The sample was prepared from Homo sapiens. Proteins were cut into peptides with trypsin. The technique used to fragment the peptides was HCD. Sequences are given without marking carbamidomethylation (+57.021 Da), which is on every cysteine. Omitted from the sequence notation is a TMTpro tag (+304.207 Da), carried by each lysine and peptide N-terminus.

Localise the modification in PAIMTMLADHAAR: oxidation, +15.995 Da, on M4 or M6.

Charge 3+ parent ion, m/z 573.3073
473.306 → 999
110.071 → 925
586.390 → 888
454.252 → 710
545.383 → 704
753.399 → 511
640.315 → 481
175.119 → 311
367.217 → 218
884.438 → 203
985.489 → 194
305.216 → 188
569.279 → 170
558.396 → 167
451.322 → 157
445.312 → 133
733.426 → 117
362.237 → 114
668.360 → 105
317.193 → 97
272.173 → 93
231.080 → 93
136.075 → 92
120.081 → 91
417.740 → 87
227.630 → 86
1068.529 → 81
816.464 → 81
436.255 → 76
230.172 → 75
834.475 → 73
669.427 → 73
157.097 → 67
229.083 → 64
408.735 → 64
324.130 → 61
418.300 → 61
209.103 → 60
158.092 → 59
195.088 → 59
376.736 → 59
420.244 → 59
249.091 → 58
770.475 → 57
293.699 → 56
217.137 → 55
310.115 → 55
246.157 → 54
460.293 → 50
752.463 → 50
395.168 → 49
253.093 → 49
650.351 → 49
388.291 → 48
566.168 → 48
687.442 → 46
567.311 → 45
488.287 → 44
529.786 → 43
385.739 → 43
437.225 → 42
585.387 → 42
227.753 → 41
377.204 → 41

The fragment evidence, b4 at 733.426, y8 at 884.438 and y9 at 985.489, agrees with M4 but not with M6. The modified site is M4, giving PAIM[Oxidation]TMLADHAAR.

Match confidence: 99%
Matched peaks: imm(H) (110.071), y1-NH3 (158.092), y1 (175.119), internal-HA (209.103), y4^2+ (227.630), internal-M[Oxidation]T-H2O (231.080), y2 (246.157), internal-M[Oxidation]T (249.091), internal-DH (253.093), cleaved tag (305.216), y3 (317.193), internal-ADH (324.130), y7^2+ (377.204), internal-ADHA (395.168), y4-NH3 (437.225), a2 (445.312), y4 (454.252), b2 (473.306), a3 (558.396), y5 (569.279), b3 (586.390), y6 (640.315), b4-CH4SO (669.427), b4 (733.426), y7 (753.399), b5-CH4SO (770.475), b5-H2O (816.464), b5 (834.475), y8 (884.438), y9 (985.489), y10-CH4SO (1068.529)